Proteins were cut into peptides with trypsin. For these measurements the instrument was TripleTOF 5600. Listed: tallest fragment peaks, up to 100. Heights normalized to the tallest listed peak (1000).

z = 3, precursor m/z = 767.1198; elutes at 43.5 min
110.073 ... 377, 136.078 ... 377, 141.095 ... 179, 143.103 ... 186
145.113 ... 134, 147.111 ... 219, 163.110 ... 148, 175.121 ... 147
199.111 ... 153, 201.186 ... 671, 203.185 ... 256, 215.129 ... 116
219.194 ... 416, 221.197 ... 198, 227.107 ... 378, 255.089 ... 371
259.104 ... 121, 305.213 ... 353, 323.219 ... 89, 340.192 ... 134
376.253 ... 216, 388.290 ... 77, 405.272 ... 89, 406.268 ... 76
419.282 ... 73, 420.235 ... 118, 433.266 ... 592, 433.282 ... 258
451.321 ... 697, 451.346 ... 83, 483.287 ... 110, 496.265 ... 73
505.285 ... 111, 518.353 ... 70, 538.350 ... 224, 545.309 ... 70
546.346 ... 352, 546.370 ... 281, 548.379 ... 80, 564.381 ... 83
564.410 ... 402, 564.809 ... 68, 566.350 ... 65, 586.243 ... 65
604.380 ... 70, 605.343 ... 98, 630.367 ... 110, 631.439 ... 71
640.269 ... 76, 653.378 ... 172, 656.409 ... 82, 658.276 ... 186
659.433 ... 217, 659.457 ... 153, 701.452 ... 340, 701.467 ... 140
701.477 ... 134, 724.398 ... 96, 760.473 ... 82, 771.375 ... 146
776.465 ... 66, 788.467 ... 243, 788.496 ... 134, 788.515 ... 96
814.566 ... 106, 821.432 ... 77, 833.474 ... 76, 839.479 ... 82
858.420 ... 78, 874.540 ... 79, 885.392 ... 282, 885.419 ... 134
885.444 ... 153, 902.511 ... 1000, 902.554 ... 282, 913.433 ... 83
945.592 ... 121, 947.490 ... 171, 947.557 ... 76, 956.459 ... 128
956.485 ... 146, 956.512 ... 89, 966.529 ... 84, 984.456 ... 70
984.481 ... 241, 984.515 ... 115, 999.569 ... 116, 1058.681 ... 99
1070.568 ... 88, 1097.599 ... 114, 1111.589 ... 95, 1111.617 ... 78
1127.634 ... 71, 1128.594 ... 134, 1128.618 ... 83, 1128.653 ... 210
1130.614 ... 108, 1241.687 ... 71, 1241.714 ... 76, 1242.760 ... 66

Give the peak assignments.
110.073 imm H; 305.213 intact tag; 405.272 a(1); 433.266 b(1); 451.321 y(1); 518.353 a(2); 546.346 b(2); 564.410 y(2); 631.439 a(3); 659.433 b(3); 701.467 y(3); 788.496 b(4); 814.566 y(4); 874.540 a(5); 902.511 b(5); 945.592 y(5); 999.569 b(6); 1058.681 y(6); 1111.589 b(7)-NH3; 1128.618 b(7); 1241.714 b(8)

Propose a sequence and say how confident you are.
(+304.21)-QLIENPELLMLHLK(+304.21)
Match confidence: 0.90

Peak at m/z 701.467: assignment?
At m/z 701.467: y(3), corresponding to the last 3 residues (HLK), charge 1+.